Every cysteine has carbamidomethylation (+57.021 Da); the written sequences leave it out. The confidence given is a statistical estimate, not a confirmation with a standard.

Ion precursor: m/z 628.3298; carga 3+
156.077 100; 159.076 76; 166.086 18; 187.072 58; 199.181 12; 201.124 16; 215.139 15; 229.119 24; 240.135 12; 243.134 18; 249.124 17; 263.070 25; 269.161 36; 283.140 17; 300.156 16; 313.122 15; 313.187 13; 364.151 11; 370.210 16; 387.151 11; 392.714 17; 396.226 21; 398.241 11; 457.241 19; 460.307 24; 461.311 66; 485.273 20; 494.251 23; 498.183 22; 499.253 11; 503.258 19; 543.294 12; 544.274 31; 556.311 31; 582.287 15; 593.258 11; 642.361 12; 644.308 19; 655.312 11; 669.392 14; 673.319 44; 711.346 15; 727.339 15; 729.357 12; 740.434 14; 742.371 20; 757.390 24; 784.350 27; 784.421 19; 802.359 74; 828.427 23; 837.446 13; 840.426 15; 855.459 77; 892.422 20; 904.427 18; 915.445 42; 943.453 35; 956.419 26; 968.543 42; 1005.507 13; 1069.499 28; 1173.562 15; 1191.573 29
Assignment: VEKQAIDALIEESSTIH
Confidence: very high, 99%
Other possibilities: n/a
Formula: C81H135N21O30 | Theoretical neutral mass: 1881.9684 Da | Bonds covered: 14 of 16 | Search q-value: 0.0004 | From protein: Winged helix-turn-helix domain-containing protein (CELE_H14E04.2, H2L0A6) | Position in protein: 274-290 | Protein's organism: Caenorhabditis elegans | Precursor neutral mass: 1881.968 Da | Peptide ends: one end was not made by the enzyme
Fragment assignments:
156.077 100 "y1"; 159.076 76 "int. DA-CO"; 166.086 18 "n/a"; 187.072 58 "int. DA"; 199.181 12 "n/a"; 201.124 16 "a2"; 215.139 15 "int. TI"; 229.119 24 "b2"; 240.135 12 "n/a"; 243.134 18 "int. IE"; 249.124 17 "n/a"; 263.070 25 "n/a"; 269.161 36 "y2"; 283.140 17 "n/a"; 300.156 16 "int. AID"; 313.122 15 "n/a"; 313.187 13 "int. QAI"; 364.151 11 "n/a"; 370.210 16 "y3"; 387.151 11 "n/a"; 392.714 17 "b7 2+"; 396.226 21 "n/a"; 398.241 11 "n/a"; 457.241 19 "y4"; 460.307 24 "n/a"; 461.311 66 "n/a"; 485.273 20 "b4"; 494.251 23 "n/a"; 498.183 22 "n/a"; 499.253 11 "n/a"; 503.258 19 "n/a"; 543.294 12 "n/a"; 544.274 31 "y5"; 556.311 31 "b5"; 582.287 15 "n/a"; 593.258 11 "n/a"; 642.361 12 "n/a"; 644.308 19 "n/a"; 655.312 11 "y6-H2O"; 669.392 14 "b6"; 673.319 44 "y6"; 711.346 15 "n/a"; 727.339 15 "n/a"; 729.357 12 "n/a"; 740.434 14 "n/a"; 742.371 20 "n/a"; 757.390 24 "b14 2+"; 784.350 27 "y7-H2O"; 784.421 19 "b7"; 802.359 74 "y7"; 828.427 23 "n/a"; 837.446 13 "b8-H2O"; 840.426 15 "n/a"; 855.459 77 "b8"; 892.422 20 "n/a"; 904.427 18 "n/a"; 915.445 42 "y8"; 943.453 35 "n/a"; 956.419 26 "n/a"; 968.543 42 "b9"; 1005.507 13 "n/a"; 1069.499 28 "n/a"; 1173.562 15 "n/a"; 1191.573 29 "n/a"

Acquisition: Sample species: Caenorhabditis elegans. Recorded for this sample: strain: syp-4::ha(ie29); gfp::cosa-1(meIs8); genotype: HA-tagged SYP-4, GFP-tagged COSA-1; material: meiotic nuclei from germline; time: young adult (48 hours after L1); medium: peptone-enriched nematode growth medium with E. coli OP50; treatment: bait: anti-HA antibody (SYP-4::HA); extract: anti-HA immunoprecipitation, in-gel digestion. The digestion used chymotrypsin.